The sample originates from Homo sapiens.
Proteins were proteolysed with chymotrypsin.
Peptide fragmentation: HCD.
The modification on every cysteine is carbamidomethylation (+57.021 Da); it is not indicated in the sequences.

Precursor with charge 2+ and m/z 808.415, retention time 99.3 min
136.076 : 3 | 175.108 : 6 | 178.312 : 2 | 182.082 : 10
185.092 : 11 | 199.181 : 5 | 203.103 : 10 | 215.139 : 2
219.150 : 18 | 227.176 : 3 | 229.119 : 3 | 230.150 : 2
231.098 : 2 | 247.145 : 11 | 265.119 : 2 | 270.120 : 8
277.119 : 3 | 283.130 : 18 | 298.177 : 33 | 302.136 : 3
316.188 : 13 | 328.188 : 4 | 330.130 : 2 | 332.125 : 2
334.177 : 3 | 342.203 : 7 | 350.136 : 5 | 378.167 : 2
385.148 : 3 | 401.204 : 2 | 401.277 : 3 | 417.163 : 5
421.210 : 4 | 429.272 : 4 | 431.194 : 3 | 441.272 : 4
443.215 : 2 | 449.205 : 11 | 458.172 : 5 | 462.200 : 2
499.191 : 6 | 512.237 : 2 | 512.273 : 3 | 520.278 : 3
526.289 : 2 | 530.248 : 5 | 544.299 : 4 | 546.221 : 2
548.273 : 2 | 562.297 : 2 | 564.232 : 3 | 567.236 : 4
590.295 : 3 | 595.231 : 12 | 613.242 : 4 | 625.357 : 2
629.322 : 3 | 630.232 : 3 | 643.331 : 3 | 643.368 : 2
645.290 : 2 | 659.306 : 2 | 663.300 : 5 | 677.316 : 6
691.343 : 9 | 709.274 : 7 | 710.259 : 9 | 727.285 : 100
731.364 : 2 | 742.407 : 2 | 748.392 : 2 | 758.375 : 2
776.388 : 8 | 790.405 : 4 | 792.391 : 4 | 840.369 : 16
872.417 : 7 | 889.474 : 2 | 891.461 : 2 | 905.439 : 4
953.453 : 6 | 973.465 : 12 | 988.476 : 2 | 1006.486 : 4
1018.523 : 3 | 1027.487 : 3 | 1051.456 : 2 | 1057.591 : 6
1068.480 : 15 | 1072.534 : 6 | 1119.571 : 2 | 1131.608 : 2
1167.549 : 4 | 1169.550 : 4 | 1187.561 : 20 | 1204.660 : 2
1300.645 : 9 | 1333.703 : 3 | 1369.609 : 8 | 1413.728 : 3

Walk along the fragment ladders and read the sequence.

Neutral precursor mass: 1614.815 Da, from m/z 808.415 at charge 2+.

y series (read from the C-terminus; start 19.018, water plus a proton):
y1 182.082: +163.064 = Y
y2 283.130: +101.048 = T
y(n) 872.417: +589.287 = an unresolved gap
y(n) 973.465: +101.048 = T
y(n) 1072.534: +99.069 = V
y(n) 1187.561: +115.027 = D
y(n) 1300.645: +113.084 = L/I
y(n) 1413.728: +113.083 = L/I
Difference between MH+ and the last y ion: 202.09 = a gap consistent with A + M, or T + T

b ladder as read from the N-terminus, with a proton (1.007) as the base:
b2 203.103: +202.096 = a gap consistent with A + M, or T + T
b3 316.188: +113.085 = L/I
b4 429.272: +113.084 = L/I
b5 544.299: +115.027 = D
b6 643.368: +99.069 = V
b(n) 1057.591: +414.223 = an unresolved gap
b(n) 1204.660: +147.069 = F
b(n) 1333.703: +129.043 = E
From: last b ion; to: whole peptide (MH+ - H2O); difference: 264.11 = a gap consistent with T + Y

Across the two ladders, b 1057.591 to the complement of y 872.417: 313.18 = an unresolved gap

Together the steps give (202.096 Da)LLDVT(313.18 Da)FETY, with each open stretch written as its mass. Any L could be I.

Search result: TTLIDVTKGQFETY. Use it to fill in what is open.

TT weighs 202.095, for the gap of 202.096.
KGQ weighs 313.175, for the gap of 313.18.
Total: 1614.814 Da calculated, 1614.815 Da from the precursor.

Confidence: 0.99
Peak identities:
136.076,Y immonium
175.108,a2
182.082,y1
185.092,b2-H2O
199.181,int. LI-CO
203.103,b2
215.139,int. TL
227.176,int. LI
229.119,int. ID
230.150,int. TK
231.098,int. ET
265.119,y2-H2O
277.119,int. FE
283.130,y2
298.177,b3-H2O
316.188,b3
328.188,int. IDV
342.203,int. LID
378.167,int. FET
401.277,a4
429.272,b4
441.272,int. LIDV
462.200,int. GQFE
526.289,b5-H2O
544.299,b5
625.357,b6-H2O
643.368,b6
872.417,y7
973.465,y8
1057.591,b10
1072.534,y9
1169.550,y10-H2O
1187.561,y10
1204.660,b11
1300.645,y11
1333.703,b12
1413.728,y12